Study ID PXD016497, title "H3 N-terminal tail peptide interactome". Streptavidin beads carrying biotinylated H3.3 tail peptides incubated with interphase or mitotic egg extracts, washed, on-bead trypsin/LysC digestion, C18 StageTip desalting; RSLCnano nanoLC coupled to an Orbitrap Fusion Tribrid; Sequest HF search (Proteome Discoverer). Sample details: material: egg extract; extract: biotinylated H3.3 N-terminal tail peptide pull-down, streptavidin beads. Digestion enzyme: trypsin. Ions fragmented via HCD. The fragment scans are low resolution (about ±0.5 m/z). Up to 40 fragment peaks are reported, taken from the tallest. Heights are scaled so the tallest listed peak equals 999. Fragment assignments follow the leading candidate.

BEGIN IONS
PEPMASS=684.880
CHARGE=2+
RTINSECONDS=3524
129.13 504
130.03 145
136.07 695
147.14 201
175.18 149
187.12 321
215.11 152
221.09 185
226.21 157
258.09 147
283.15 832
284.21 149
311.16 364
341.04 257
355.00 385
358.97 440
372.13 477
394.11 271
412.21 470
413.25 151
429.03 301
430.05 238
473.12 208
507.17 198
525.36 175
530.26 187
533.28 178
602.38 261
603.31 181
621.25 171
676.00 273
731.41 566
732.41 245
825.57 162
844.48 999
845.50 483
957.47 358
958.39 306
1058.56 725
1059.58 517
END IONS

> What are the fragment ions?
y(1) 147.14
y(5) 602.38
y(6) 731.41
y(7) 844.48
y(8) 957.47
y(9) 1058.56
b(2) 311.16
b(3) 412.21
b(4) 525.36
y(1)-18 129.13
y(2)-17 187.12
b(3)-18 394.11
b(4)-18 507.17
a(2) 283.15
parent-18(2+) 676.00
b(3) 13C 413.25
y(6) 13C 732.41
y(7) 13C 845.50
y(9) 13C 1059.58

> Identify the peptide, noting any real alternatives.
YFTIIEELRGK (confidence 99%)

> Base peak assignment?
m/z 844.48 represents y(7), namely the last 7 residues (IEELRGK), charge 1+.

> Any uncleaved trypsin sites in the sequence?
Total missed: 1 (after R9).

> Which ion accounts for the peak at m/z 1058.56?
The signal at m/z 1058.56 corresponds to y(9), namely the last 9 residues (TIIEELRGK), charge 1+.

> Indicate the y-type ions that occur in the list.
y1, y5, y6, y7, y8 and y9.